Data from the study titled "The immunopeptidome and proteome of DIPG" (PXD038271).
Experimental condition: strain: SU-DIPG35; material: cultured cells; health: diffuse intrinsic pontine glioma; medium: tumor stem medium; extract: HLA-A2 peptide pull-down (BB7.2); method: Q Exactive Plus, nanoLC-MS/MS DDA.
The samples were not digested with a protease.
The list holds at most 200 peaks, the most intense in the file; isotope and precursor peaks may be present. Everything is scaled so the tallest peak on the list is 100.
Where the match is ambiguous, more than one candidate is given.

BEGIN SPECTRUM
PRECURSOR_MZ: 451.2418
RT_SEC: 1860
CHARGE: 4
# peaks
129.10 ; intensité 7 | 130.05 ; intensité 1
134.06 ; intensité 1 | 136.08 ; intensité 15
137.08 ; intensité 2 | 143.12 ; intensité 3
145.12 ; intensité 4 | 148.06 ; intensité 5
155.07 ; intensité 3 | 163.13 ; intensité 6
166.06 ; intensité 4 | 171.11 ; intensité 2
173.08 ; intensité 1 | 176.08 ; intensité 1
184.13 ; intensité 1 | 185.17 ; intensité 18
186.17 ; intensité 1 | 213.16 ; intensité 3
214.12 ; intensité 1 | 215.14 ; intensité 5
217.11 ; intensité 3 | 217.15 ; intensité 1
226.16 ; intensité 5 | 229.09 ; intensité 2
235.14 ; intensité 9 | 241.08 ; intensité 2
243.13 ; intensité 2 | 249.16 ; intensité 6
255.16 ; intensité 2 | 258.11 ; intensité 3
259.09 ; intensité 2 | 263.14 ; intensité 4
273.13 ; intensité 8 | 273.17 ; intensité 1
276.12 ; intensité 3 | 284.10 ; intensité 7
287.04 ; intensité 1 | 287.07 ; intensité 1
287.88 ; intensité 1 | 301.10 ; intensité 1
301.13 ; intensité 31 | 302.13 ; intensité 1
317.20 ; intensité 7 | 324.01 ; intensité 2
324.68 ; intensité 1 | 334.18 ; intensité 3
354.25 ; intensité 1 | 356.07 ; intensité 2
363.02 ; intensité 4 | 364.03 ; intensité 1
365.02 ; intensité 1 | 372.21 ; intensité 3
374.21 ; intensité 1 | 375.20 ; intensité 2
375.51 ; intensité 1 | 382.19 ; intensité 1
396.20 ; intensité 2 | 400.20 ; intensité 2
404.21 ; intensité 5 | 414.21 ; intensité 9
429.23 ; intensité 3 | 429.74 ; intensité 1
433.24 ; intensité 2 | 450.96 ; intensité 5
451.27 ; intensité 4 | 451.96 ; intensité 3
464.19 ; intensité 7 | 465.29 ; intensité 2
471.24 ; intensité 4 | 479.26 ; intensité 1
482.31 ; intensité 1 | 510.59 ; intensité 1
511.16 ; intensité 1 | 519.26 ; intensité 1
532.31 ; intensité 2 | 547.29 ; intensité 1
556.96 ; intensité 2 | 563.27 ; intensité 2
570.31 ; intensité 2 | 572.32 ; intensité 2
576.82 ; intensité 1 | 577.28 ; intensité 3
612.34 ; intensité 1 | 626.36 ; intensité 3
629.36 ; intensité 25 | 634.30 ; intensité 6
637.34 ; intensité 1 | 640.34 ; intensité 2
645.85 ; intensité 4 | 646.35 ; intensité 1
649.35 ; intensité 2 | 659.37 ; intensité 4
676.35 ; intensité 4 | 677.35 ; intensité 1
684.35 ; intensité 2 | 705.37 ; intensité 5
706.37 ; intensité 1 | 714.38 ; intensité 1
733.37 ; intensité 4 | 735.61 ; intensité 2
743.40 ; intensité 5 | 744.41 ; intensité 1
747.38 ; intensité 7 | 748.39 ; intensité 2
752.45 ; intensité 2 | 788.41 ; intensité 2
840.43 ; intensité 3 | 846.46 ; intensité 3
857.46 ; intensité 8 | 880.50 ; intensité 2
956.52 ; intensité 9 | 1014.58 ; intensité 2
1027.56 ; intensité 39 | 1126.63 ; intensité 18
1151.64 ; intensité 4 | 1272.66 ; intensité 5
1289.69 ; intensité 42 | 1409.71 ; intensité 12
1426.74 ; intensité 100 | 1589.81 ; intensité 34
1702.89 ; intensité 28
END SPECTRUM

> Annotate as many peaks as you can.
y1 +E (148.06), y2 +Q (276.12), y3 +K (404.21), y4 +K (532.31), y5 +P (629.36), y6 +N (743.40), y6^2+ (372.21), y7 +N (857.46), y7^2+ (429.23), y8 +V (956.52), y9 +A (1027.56), y10 +V (1126.63), y11 +Y (1289.69), y12 +H (1426.74), y13 +Y (1589.81), y14 +L (1702.89), b2 +VL (213.16), b5 +YHY (676.35), b7 +VA (846.46), y1-18 (130.05), y2-18 (258.11), y2-17 (259.09), y5-17 (612.34), y7-17 (840.43), y11-17 (1272.66), y12-17 (1409.71), y12-17^2+ (705.37), a2 (185.17), int(VA-28) (143.12), int(VA) (171.11), int(VN) (214.12), int(PK) (226.16), int(NN) (229.09), int(YV-28) (235.14), int(YV) (263.14), int(YH-28) (273.13), int(YH) (301.13), int(YVA) (334.18), int(PKK) (354.25), int(HYV) (400.20), int(LYH) (414.21), int(YVAV) (433.24), int(YHY) (464.19), int(PKKQ) (482.31), int(YHYV) (563.27), int(LYHY) (577.28), imm. Y (136.08), imm. Y iso1 (137.08), a2 iso1 (186.17), int(YH) iso1 (302.13), b5 iso1 (677.35), y6 iso1 (744.41)

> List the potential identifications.
#1 VLYHYVAVNNPKKQE: almost certain

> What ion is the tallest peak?
That's y12 at m/z 1426.74, in other words the last 12 residues (HYVAVNNPKKQE), charge 1+.

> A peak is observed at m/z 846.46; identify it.
You are looking at b7 at m/z 846.46, which corresponds to the first 7 residues (VLYHYVA), charge 1+.

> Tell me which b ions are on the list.
b2, b5 and b7.